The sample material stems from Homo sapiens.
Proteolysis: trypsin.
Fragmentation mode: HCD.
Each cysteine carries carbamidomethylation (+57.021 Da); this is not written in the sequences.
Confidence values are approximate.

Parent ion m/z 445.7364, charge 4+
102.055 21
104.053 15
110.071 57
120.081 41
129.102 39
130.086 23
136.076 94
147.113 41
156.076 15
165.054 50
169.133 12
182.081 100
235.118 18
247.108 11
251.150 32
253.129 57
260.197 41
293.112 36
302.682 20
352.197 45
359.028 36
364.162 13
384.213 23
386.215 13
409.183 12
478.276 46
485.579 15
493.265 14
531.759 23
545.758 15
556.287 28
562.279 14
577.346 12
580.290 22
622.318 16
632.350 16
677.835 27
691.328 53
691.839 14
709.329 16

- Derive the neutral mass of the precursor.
  Using (m/z − 1.00728) × 4, the mass is 1778.916 Da.

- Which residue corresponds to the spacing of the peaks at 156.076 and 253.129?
  Peak-to-peak difference 97.053; matches proline (P), residue mass 97.053.

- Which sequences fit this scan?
  ITRNFYVDGHVPKPH, probability 0.99

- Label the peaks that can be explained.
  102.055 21 ?
104.053 15 ?
110.071 57 Imm-H
120.081 41 Imm-F
129.102 39 ?
130.086 23 ?
136.076 94 Imm-Y
147.113 41 ?
156.076 15 y1
165.054 50 ?
169.133 12 ?
182.081 100 ?
235.118 18 y2-H2O
247.108 11 ?
251.150 32 ?
253.129 57 y2
260.197 41 ?
293.112 36 ?
302.682 20 ?
352.197 45 ?
359.028 36 ?
364.162 13 ?
384.213 23 ?
386.215 13 y7²⁺
409.183 12 int(VDGH)
478.276 46 y4
485.579 15 ?
493.265 14 y9²⁺
531.759 23 ?
545.758 15 ?
556.287 28 y14³⁺
562.279 14 ?
577.346 12 y5
580.290 22 ?
622.318 16 ?
632.350 16 b5
677.835 27 ?
691.328 53 ?
691.839 14 b12-NH3²⁺
709.329 16 ?

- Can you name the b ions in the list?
  b5.

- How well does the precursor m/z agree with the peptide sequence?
  Compared with the calculated m/z (445.7377), the error amounts to -2.9 ppm.